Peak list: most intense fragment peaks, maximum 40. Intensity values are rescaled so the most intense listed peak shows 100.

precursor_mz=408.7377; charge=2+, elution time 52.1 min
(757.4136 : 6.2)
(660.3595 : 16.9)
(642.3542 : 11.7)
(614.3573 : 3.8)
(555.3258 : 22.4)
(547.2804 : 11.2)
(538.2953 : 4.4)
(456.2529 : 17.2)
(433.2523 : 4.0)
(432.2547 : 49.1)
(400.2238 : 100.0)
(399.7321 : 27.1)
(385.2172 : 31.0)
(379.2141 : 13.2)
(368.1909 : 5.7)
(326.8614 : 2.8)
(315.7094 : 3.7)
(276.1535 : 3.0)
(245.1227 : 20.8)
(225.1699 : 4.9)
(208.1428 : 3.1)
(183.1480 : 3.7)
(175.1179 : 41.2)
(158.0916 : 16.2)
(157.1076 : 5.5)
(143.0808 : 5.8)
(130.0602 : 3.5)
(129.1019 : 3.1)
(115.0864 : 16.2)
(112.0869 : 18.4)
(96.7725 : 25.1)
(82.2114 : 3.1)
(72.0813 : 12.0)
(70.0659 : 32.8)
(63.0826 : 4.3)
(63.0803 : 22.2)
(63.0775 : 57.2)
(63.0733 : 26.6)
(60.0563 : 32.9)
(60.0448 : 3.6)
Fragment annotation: 400.2238 [prec-17^2+] | 432.2547 [y4] | 175.1179 [y1] | 385.2172 [b3] | 399.7321 [prec-18^2+] | 555.3258 [b5] | 245.1227 [y2-17] | 112.0869 [imm R-17] | 456.2529 [b4] | 660.3595 [y6] | 158.0916 [y1-17] | 72.0813 [imm V] | 642.3542 [b6] | 547.2804 [y5] | 368.1909 [b3-17] | 157.1076 [y1-18] | 538.2953 [b5-17] | 614.3573 [a6] | 60.0448 [imm S]
Proposed sequence: RLDAVSR
Probability: 99%
PTMs: none
Molecular formula: C33H61N13O11
Precursor error: -0.6 ppm
Intensity explained: 60%
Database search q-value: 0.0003
Residues whose order the peaks leave open: none

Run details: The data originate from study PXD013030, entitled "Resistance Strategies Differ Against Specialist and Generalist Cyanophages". Sample details: organism: Synechococcus; treatment: cyanophage infection. Digestion enzyme: trypsin. These are HCD spectra acquired on Q Exactive.